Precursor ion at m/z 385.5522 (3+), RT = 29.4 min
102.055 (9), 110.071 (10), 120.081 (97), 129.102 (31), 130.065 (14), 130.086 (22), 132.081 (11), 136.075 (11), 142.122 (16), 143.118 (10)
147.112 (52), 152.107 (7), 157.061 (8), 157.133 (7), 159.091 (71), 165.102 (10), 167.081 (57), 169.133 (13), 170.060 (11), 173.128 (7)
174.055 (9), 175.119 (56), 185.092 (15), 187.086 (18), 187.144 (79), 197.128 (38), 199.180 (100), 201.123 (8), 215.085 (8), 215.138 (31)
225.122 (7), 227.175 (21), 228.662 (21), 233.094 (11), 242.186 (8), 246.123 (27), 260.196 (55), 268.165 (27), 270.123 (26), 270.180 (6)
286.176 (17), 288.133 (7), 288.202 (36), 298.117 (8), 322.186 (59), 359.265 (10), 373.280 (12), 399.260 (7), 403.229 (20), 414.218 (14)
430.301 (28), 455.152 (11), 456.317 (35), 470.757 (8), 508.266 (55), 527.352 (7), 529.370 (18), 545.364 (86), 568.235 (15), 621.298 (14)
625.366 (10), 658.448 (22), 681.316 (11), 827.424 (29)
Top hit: LTISDHDLLK (99%)
Mods: none
Formula: C51H87N13O17
Precursor mass error: +0.4 ppm
Matched intensity: 26%
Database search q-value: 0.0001
Ion assignments: {"y1": 147.112, "y2": 260.196, "y3": 373.280, "y3++": 187.144, "y5": 625.366, "y7": 827.424, "y7++": 414.218, "y8++": 470.757, "b2": 215.138, "y1-H2O": 129.102, "y1-NH3": 130.086, "y2-H2O": 242.186, "b2-H2O": 197.128, "internal SDHD": 455.152, "imm H": 110.071}

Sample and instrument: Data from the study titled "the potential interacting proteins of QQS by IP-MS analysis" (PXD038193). organism=Arabidopsis thaliana. Sample conditions: material: anthers; time: flower stage 12-15; genotype: QQS overexpression (35S:QQS-Flag); extract: anti-FLAG immunoprecipitation. Enzyme used for proteolysis: trypsin. The peptide ions were fragmented by HCD; the mass spectrometer was LTQ.